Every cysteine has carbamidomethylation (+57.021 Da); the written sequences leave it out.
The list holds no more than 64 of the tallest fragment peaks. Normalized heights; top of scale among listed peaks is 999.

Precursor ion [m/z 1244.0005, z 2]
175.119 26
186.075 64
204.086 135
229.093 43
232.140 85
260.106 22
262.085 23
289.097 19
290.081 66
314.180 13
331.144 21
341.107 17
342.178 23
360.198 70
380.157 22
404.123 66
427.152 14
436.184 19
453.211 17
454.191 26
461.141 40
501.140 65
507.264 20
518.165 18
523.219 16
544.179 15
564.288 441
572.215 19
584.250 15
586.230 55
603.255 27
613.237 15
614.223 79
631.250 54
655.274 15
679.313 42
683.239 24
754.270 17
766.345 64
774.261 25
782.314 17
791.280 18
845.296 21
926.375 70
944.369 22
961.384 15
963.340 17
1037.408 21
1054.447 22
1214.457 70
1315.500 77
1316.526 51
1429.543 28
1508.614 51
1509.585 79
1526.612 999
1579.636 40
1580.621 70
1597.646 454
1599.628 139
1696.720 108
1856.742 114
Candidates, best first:
1. CENGGLCVAPNTCQCSDGFQGR: 99%
Calculated mass: 2485.9831 Da
Intensity explained: 83%
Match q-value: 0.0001
Order taken from the database: C1-E2
Marked peaks:
175.119 26 y1
186.075 64 none
204.086 135 none
229.093 43 int(NGG)
232.140 85 y2
260.106 22 int(CV)
262.085 23 a2
289.097 19 int(CQ)
290.081 66 b2
314.180 13 none
331.144 21 int(GLC)
341.107 17 none
342.178 23 int(NGGL)
360.198 70 y3
380.157 22 none
404.123 66 b3
427.152 14 none
436.184 19 none
453.211 17 none
454.191 26 none
461.141 40 b4
501.140 65 b5-NH3
507.264 20 y4
518.165 18 b5
523.219 16 none
544.179 15 none
564.288 441 y5
572.215 19 none
584.250 15 none
586.230 55 none
603.255 27 a6
613.237 15 b6-H2O
614.223 79 b6-NH3
631.250 54 b6
655.274 15 none
679.313 42 y6
683.239 24 none
754.270 17 none
766.345 64 y7
774.261 25 b7-NH3
782.314 17 none
791.280 18 b7
845.296 21 none
926.375 70 y8
944.369 22 b9-NH3
961.384 15 b9
963.340 17 none
1037.408 21 y9-NH3
1054.447 22 y9
1214.457 70 y10
1315.500 77 y11
1316.526 51 none
1429.543 28 y12
1508.614 51 y13-H2O
1509.585 79 y13-NH3
1526.612 999 y13
1579.636 40 y14-H2O
1580.621 70 y14-NH3
1597.646 454 y14
1599.628 139 none
1696.720 108 y15
1856.742 114 y16

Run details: The specimen is from Dreissena polymorpha. enzyme=trypsin. Spectra from Q Exactive HF.